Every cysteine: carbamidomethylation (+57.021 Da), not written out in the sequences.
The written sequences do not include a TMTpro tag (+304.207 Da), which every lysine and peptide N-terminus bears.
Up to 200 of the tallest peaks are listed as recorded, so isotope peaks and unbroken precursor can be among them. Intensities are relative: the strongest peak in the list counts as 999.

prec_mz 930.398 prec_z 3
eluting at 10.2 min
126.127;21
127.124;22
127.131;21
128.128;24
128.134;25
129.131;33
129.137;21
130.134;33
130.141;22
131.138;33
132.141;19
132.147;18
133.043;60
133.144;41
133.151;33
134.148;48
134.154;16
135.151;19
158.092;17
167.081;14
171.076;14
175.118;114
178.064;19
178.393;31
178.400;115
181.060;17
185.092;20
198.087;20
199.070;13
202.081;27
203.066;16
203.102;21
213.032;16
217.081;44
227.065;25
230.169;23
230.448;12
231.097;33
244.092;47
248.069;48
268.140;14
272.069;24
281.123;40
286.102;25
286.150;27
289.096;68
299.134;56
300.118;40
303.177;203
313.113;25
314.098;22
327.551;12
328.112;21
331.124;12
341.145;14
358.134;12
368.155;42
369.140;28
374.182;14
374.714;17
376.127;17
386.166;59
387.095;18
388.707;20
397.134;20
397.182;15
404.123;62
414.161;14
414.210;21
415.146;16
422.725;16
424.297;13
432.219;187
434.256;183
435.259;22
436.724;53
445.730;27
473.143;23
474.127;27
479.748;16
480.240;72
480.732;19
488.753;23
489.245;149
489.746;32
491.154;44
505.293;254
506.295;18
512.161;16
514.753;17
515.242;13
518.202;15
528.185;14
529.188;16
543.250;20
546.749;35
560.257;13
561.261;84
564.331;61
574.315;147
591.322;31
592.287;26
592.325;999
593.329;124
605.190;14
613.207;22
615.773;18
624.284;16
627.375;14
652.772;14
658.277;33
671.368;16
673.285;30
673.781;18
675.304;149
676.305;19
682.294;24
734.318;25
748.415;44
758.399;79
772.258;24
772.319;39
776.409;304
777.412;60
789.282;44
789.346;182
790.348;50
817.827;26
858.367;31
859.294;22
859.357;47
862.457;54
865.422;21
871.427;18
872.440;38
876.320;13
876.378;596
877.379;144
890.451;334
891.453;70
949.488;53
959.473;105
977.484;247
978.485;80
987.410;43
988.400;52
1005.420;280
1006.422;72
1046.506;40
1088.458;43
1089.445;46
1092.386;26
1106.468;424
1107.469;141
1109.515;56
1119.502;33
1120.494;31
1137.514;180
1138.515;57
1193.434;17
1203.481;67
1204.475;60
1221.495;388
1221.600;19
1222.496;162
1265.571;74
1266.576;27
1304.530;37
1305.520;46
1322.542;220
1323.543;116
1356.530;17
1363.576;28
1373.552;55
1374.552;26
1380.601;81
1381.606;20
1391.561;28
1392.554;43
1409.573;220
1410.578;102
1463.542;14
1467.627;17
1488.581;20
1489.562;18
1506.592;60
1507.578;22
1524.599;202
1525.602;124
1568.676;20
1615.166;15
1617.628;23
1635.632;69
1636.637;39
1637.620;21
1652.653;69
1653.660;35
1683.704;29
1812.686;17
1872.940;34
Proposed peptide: EASPSNSCQDSTDTESNNEEQR (99%)
PTMs: only the fixed ones
Chemical formula: C100[13C]7H170N32[15N]2O51S
Calculated monoisotopic mass: 2788.1650 Da
Intensity explained: 83%
Cleavages seen: 20 of 21
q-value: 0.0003
Source protein: DNA-binding protein Ikaros (IKZF1, Q13422)
Neutral mass: 2788.172 Da
Fragment matches: 126.127 reporter ion | 127.124 reporter ion | 127.131 reporter ion | 128.128 reporter ion | 128.134 reporter ion | 129.131 reporter ion | 129.137 reporter ion | 130.134 reporter ion | 130.141 reporter ion | 131.138 reporter ion | 132.141 reporter ion | 132.147 reporter ion | 133.043 imm(C(cam)) | 133.144 reporter ion | 133.151 reporter ion | 134.148 reporter ion | 134.154 reporter ion | 135.151 reporter ion | 158.092 y1-NH3 | 167.081 SP-H2O internal | 175.118 y1 | 185.092 SP internal | 199.070 TD-H2O internal | 202.081 SN internal | 203.066 DS internal | 203.102 TE-CO internal | 217.081 TD internal | 231.097 TE internal | 244.092 QD internal | 248.069 SC internal | 281.123 PSN-H2O internal | 286.150 y2-NH3 | 289.096 CQ internal | 299.134 PSN internal | 303.177 y2 | 313.113 QDS-H2O internal | 331.124 QDS internal | 358.134 NNE internal | 376.127 SCQ internal | 386.166 SPSN internal | 404.123 CQD internal | 414.210 y3-H2O | 432.219 y3 | 434.256 b1 | 435.259 b1 iso1 | 491.154 SCQD internal | 505.293 b2 | 506.295 b2 iso1 | 543.250 y4-H2O | 561.261 y4 | 564.331 a3 | 574.315 b3-H2O | 592.325 b3 | 593.329 b3 iso1 | 652.772 y11-H2O 2+ | 658.277 y5-NH3 | 671.368 b4-H2O | 675.304 y5 | 676.305 y5 iso1 | 748.415 a5 | 758.399 b5-H2O | 772.319 y6-NH3 | 776.409 b5 | 777.412 b5 iso1 | 789.346 y6 | 790.348 y6 iso1 | 817.827 y14-H2O 2+ | 858.367 y7-H2O | 859.357 y7-NH3 | 862.457 a6 | 872.440 b6-H2O | 876.378 y7 | 877.379 y7 iso1 | 890.451 b6 | 891.453 b6 iso1 | 949.488 a7 | 959.473 b7-H2O | 977.484 b7 | 978.485 b7 iso1 | 987.410 y8-H2O | 988.400 y8-NH3 | 1005.420 y8 | 1006.422 y8 iso1 | 1088.458 y9-H2O | 1089.445 y9-NH3 | 1106.468 y9 | 1107.469 y9 iso1 | 1109.515 a8 | 1119.502 b8-H2O | 1137.514 b8 | 1138.515 b8 iso1 | 1203.481 y10-H2O | 1204.475 y10-H2O iso1 | 1221.495 y10 | 1222.496 y10 iso1 | 1265.571 b9 | 1266.576 b9 iso1 | 1304.530 y11-H2O | 1305.520 y11-NH3 | 1322.542 y11 | 1323.543 y11 iso1 | 1363.576 b10-NH3 | 1380.601 b10 | 1381.606 b10 iso1 | 1391.561 y12-H2O | 1392.554 y12-NH3 | 1409.573 y12 | 1410.578 y12 iso1 | 1467.627 b11 | 1506.592 y13-H2O | 1524.599 y13 | 1525.602 y13 iso1 | 1568.676 b12 | 1635.632 y14-NH3 | 1636.637 y14-NH3 iso1 | 1652.653 y14 | 1653.660 y14 iso1 | 1683.704 b13 | 1812.686 y15

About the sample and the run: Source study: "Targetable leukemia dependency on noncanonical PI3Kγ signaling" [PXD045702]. Species of origin: Homo sapiens. The sample: extract: phosphopeptide enrichment (Fe-NTA). Protease used: trypsin. Fragmentation by HCD; spectra measured on Orbitrap Fusion Lumos.